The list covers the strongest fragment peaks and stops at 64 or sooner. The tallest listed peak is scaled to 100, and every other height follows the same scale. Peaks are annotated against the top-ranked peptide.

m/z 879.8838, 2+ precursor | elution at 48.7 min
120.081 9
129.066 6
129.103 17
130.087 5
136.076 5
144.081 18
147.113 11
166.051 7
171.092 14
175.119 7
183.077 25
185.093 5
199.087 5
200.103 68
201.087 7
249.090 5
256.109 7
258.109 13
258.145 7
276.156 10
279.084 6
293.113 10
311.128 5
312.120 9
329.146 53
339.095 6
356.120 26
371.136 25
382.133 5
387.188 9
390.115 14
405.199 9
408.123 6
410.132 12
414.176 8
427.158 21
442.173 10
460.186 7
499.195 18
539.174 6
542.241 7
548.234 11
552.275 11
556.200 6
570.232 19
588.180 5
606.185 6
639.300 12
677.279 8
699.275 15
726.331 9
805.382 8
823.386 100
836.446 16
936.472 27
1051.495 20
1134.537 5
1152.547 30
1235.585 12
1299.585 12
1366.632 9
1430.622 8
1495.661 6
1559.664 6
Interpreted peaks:
mz,ion
147.113,y1 +K
276.156,y2 +E
405.199,y3 +E
639.300,y5 +SF
726.331,y6 +S
823.386,y7 +P
936.472,y8 +L
1051.495,y9 +D
1152.547,y10 +T
1299.585,y11 +M[+15.9949]
1430.622,y12 +M
1559.664,y13 +E
200.103,b2 +AQ
329.146,b3 +E
460.186,b4 +M
129.103,y1-H2O
130.087,y1-NH3
258.145,y2-H2O
387.188,y3-H2O
805.382,y7-H2O
1134.537,y10-H2O
1235.585,y11-CH4SO
1366.632,y12-CH4SO
1495.661,y13-CH4SO
183.077,b2-NH3
312.120,b3-NH3
442.173,b4-H2O
185.093,PS internal
249.090,M[+15.9949]T internal
258.109,QE internal
279.084,MM[+15.9949] internal
390.115,EMM[+15.9949]-H2O internal
408.123,EMM[+15.9949] internal
548.234,PSSFE internal
677.279,PSSFEE internal
120.081,imm F
Peptide matches:
1) AQEMM[+15.9949]TDLPSSFEEK | firm, 99%
PTMs: oxidation on M5
Formula: C73H115N17O29S2
Organism: Homo sapiens

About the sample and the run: The sample was prepared from Homo sapiens. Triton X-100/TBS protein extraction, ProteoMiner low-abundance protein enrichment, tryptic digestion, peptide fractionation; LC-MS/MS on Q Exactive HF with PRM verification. Sample details: material: liver tissue; method: LC-MS/MS, Q Exactive HF. Note that fragmentation was by HCD.